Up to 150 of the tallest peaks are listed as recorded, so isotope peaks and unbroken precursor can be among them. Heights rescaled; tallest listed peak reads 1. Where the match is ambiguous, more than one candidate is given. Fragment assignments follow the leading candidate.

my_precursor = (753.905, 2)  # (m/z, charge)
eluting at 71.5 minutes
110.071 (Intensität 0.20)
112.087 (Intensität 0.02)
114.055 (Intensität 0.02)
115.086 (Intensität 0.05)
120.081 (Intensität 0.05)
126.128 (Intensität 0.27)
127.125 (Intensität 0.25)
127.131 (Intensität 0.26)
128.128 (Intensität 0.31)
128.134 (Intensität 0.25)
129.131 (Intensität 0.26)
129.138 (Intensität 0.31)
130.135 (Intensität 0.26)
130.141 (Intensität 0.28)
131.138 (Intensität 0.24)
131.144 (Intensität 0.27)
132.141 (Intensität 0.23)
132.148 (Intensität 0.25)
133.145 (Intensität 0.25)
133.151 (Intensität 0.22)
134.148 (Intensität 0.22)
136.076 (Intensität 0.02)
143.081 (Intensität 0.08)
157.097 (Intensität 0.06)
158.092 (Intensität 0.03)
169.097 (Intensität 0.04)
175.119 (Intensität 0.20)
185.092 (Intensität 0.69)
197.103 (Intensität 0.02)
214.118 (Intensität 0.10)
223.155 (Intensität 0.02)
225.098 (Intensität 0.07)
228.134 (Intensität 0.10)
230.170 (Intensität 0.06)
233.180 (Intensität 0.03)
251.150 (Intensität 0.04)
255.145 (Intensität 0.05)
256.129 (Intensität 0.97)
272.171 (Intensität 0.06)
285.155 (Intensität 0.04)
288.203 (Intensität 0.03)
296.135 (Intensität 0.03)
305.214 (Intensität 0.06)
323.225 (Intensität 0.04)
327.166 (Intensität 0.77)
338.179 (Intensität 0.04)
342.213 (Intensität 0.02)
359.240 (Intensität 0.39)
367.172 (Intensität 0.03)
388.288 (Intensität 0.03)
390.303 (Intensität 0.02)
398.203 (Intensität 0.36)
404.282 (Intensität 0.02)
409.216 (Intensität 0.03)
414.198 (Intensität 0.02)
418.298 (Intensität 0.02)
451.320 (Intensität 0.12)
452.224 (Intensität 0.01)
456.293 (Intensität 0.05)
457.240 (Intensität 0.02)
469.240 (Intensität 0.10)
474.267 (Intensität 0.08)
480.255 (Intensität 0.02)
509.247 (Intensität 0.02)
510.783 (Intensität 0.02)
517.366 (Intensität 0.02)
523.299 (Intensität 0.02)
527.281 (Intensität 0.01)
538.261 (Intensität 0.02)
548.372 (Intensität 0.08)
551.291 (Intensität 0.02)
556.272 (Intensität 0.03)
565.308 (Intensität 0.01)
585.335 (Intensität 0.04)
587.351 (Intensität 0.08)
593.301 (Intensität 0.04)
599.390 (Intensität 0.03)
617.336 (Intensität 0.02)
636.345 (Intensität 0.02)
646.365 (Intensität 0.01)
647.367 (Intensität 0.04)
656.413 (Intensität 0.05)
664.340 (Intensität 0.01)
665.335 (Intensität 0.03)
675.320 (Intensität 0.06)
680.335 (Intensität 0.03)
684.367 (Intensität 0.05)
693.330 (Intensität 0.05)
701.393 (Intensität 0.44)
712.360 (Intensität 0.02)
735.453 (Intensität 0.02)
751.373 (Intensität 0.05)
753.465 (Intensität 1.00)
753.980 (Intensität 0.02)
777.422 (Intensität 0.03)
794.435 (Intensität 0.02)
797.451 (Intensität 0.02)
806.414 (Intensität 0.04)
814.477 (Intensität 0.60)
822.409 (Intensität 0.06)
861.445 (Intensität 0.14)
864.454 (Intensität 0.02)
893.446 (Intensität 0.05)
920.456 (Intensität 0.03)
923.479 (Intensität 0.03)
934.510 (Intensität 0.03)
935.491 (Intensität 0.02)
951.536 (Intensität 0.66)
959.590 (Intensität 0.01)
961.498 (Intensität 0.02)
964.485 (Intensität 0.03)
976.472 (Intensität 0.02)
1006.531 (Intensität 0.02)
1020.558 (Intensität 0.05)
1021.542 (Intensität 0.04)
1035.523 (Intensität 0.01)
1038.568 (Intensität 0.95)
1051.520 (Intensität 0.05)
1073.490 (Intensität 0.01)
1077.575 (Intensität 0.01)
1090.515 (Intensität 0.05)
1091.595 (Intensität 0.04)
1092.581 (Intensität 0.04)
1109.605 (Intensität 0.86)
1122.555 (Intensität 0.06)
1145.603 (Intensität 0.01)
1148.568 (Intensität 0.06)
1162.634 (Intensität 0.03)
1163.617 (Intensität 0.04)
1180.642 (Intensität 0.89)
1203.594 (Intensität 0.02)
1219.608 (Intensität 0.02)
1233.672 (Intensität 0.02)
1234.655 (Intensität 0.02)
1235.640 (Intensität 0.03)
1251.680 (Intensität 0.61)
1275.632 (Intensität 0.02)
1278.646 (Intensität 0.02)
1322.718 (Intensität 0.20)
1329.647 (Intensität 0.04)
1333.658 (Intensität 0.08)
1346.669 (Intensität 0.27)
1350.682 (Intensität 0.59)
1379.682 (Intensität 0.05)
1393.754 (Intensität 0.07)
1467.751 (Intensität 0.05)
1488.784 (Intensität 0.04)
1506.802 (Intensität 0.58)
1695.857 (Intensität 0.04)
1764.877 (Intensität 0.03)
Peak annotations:
* 110.071 = imm. H
* 112.087 = imm. R-NH3
* 114.055 = b1
* 115.086 = int AA-CO
* 126.128 = tag reporter
* 127.125 = tag reporter
* 127.131 = tag reporter
* 128.128 = tag reporter
* 128.134 = tag reporter
* 129.131 = tag reporter
* 129.138 = tag reporter
* 130.135 = tag reporter
* 130.141 = tag reporter
* 131.138 = tag reporter
* 131.144 = tag reporter
* 132.141 = tag reporter
* 132.148 = tag reporter
* 133.145 = tag reporter
* 133.151 = tag reporter
* 134.148 = tag reporter
* 143.081 = int AA
* 157.097 = a2
* 158.092 = y1-NH3
* 175.119 = y1
* 185.092 = b2
* 197.103 = int SH-CO
* 214.118 = int AAA
* 223.155 = int HL-CO
* 225.098 = int SH
* 228.134 = a3
* 251.150 = int HL
* 256.129 = b3
* 285.155 = int AAAA
* 288.203 = y2
* 296.135 = int ASH
* 327.166 = b4
* 342.213 = y3-NH3
* 359.240 = y3
* 367.172 = int AASH
* 398.203 = b5
* 409.216 = int ASHL
* 414.198 = int NLDA
* 452.224 = int SHLN
* 457.240 = y4-NH3
* 469.240 = b6
* 474.267 = y4
* 510.783 = y9-H2O++
* 538.261 = b7-H2O
* 556.272 = b7
* 587.351 = y5
* 617.336 = y12-H2O++
* 665.335 = a8
* 675.320 = b8-H2O
* 684.367 = y6-NH3
* 693.330 = b8
* 701.393 = y6
* 797.451 = y7-NH3
* 806.414 = b9
* 814.477 = y7
* 920.456 = b10
* 934.510 = y8-NH3
* 951.536 = y8
* 1020.558 = y9-H2O
* 1021.542 = y9-NH3
* 1038.568 = y9
* 1091.595 = y10-H2O
* 1092.581 = y10-NH3
* 1109.605 = y10
* 1148.568 = b12
* 1162.634 = y11-H2O
* 1163.617 = y11-NH3
* 1180.642 = y11
* 1219.608 = b13
* 1233.672 = y12-H2O
* 1234.655 = y12-NH3
* 1251.680 = y12
* 1322.718 = y13
* 1393.754 = y14
* 1506.802 = parent
Rank 1: (+42.01)-AAAAAASHLNLDALR
Match confidence: 0.99
Modified residues: acetylation on the N-terminus
Theoretical neutral mass: 1505.7950 Da
Bond coverage: 14 of 14
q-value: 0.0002
Source protein: E3 ubiquitin-protein ligase TRIM32 (Trim32, Q66H79)
Neutral mass: 1505.795 Da

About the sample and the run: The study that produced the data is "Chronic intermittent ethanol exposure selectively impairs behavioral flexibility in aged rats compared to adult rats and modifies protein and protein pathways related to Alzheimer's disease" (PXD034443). Organism(s): Rattus norvegicus. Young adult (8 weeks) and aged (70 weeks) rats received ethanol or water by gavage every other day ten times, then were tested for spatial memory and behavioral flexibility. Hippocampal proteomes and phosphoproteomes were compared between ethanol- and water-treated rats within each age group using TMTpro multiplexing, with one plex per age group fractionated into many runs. Cleavage enzyme: trypsin. Acquired on Q Exactive HF.